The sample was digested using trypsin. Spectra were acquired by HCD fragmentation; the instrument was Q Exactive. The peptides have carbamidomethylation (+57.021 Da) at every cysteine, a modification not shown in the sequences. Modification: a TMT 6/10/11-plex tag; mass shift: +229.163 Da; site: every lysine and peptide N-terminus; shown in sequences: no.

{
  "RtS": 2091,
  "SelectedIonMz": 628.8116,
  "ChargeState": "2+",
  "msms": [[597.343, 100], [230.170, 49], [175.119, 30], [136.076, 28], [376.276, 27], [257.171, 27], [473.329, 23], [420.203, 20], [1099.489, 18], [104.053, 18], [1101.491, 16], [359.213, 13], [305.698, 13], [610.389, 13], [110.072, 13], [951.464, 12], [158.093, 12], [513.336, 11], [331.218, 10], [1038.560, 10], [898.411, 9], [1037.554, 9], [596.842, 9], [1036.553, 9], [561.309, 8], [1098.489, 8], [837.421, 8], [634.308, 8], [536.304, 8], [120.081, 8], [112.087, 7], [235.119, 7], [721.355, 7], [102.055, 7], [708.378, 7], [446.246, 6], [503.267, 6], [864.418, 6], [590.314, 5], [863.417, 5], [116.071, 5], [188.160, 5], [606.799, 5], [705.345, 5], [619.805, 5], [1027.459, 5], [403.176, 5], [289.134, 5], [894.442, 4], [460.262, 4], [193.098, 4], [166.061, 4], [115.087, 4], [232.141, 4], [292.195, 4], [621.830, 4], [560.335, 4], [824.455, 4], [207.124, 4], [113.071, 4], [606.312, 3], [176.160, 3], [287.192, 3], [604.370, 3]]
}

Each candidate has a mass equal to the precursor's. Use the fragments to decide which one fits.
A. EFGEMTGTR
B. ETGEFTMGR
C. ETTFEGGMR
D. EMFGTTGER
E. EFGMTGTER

The answer is C. The counts of b and y ions that match are 3 for A, 6 for B, 10 for C, 3 for D and 3 for E.

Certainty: 0.99
Interpreted peaks:
  102.055 Imm-E
  104.053 Imm-M
  112.087 Imm-R-NH3
  120.081 Imm-F
  158.093 y1-NH3
  175.119 y1
  230.170 cleaved tag
  289.134 y2-NH3
  331.218 a1
  359.213 b1
  403.176 y4-NH3
  420.203 y4
  460.262 b2
  561.309 b3
  619.805 precursor-H2O(2+)
  708.378 b4
  837.421 b5
  894.442 b6
  898.411 y8
  951.464 b7
Probable second peptide in the scan: TDGMATGYEDPHK (3+, m/z 627.31): y1 376.276, b2 446.246, b3 503.267, y2 513.336, y3 610.389, b4 634.308, b5 705.345, b7 863.417